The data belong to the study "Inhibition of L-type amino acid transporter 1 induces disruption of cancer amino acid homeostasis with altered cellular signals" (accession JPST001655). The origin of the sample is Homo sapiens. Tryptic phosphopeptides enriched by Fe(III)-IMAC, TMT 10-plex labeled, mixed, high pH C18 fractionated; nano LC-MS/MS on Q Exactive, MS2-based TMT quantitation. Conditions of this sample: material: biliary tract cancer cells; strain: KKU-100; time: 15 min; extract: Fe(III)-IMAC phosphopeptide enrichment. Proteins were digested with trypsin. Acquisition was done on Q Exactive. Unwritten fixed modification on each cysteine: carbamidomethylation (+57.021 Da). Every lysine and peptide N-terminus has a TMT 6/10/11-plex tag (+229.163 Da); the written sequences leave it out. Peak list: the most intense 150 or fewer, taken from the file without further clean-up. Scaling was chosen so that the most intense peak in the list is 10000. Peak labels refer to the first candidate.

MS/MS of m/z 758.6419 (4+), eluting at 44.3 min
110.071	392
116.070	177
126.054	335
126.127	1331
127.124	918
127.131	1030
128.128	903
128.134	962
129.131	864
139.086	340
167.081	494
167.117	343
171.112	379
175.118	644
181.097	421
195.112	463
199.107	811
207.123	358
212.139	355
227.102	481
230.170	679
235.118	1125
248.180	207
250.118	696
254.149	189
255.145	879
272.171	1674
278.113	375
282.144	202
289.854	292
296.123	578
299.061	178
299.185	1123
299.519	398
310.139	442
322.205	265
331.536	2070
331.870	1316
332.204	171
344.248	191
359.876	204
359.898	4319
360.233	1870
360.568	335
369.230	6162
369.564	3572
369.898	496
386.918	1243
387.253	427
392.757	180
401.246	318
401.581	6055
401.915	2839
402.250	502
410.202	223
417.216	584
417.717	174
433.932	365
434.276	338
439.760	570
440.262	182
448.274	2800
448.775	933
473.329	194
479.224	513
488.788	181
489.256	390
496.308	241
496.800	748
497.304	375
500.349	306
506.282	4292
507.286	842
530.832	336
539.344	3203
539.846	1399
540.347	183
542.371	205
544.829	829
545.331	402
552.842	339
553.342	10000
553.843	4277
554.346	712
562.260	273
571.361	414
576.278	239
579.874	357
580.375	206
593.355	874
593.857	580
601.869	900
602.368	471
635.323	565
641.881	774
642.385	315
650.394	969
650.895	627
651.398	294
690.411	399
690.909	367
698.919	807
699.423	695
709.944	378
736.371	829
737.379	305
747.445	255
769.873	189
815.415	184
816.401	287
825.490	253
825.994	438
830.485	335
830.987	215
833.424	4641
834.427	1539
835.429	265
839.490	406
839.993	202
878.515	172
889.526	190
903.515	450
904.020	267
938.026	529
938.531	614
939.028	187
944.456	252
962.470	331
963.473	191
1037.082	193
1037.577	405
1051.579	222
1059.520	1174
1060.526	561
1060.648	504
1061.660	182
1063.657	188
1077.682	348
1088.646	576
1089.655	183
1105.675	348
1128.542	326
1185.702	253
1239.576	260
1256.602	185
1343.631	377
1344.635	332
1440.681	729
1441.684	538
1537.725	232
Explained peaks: y1 = 175.118, y2 = 272.171, y4 = 506.282, y5 = 635.323, y6 = 736.371, y7 = 833.424, y7^2+ = 417.216, y8 = 962.470, y9 = 1059.520, b2 = 542.371, b6^2+ = 448.274, b6^3+ = 299.185, b7^2+ = 496.800, b7^3+ = 331.536, b8 = 1105.675, b8^2+ = 553.342, b8^3+ = 369.230, b9^2+ = 601.869, b9^3+ = 401.581, b10^2+ = 650.394, b10^3+ = 433.932, b11^2+ = 698.919, b12^2+ = 747.445, b14^2+ = 839.490, b15^2+ = 903.515, y2-NH3 = 255.145, y4-NH3 = 489.256, y7-H2O = 815.415, y7-NH3 = 816.401, y8-H2O = 944.456, y10-H3PO4 = 1128.542, y11-H3PO4 = 1256.602, y12-H3PO4 = 1343.631, y13-H3PO4 = 1440.681, y14-H3PO4 = 1537.725, b6-NH3 = 878.515, b6-NH3^2+ = 439.760, b8-NH3 = 1088.646, b8-NH3^2+ = 544.829, b9-NH3 = 1185.702, b9-NH3^2+ = 593.355, b10-NH3^2+ = 641.881, b11-NH3^2+ = 690.411, b14-H2O^2+ = 830.485, b16-H3PO4^2+ = 938.026, a8 = 1077.682, internal PP-CO = 167.117, internal PT-CO = 171.112, internal PT-H2O = 181.097, internal PP = 195.112, internal PT = 199.107, internal PH-CO = 207.123, internal PE = 227.102, internal PH = 235.118, internal PPS = 282.144, internal PPSQ = 410.202, internal PTEPH = 562.260, immonium H = 110.071, whole tag = 230.170, reporter ion = 126.127, reporter ion = 127.124, reporter ion = 127.131, reporter ion = 128.128, reporter ion = 128.134, reporter ion = 129.131, b6^3+ M+1 = 299.519, b7^3+ M+1 = 331.870, b7^3+ M+2 = 332.204, b8^3+ M+1 = 369.564, b8^3+ M+2 = 369.898, b9^3+ M+1 = 401.915, b9^3+ M+2 = 402.250, y7^2+ M+1 = 417.717, b6-NH3^2+ M+1 = 440.262, b6^2+ M+1 = 448.775, b7^2+ M+1 = 497.304, y4 M+1 = 507.286, b8-NH3^2+ M+1 = 545.331, b8^2+ M+1 = 553.843, b8^2+ M+2 = 554.346, b9-NH3^2+ M+1 = 593.857, b9^2+ M+1 = 602.368, b10-NH3^2+ M+1 = 642.385, b10^2+ M+1 = 650.895, b10^2+ M+2 = 651.398, b11-NH3^2+ M+1 = 690.909, b11^2+ M+1 = 699.423, y6 M+1 = 737.379, b14-H2O^2+ M+1 = 830.987, y7 M+1 = 834.427, y7 M+2 = 835.429, b14^2+ M+1 = 839.993, b15^2+ M+1 = 904.020, b16-H3PO4^2+ M+1 = 938.531, b16-H3PO4^2+ M+2 = 939.028, y8 M+1 = 963.473, y9 M+1 = 1060.526, b8-NH3 M+1 = 1089.655, y12-H3PO4 M+1 = 1344.635, y13-H3PO4 M+1 = 1441.684
First choice: RRPGAQPLPPPPPSQS(+79.97)PEPTEPHPR
Conf.: 0.98
Alternatives: none close
Modifications: phosphorylation on S16; Calculated monoisotopic mass: 3030.5392 Da; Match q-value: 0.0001; Organism: Homo sapiens; Residues the ladder does not order: R1-R2, P3-Q6, P13-S14, P22-H23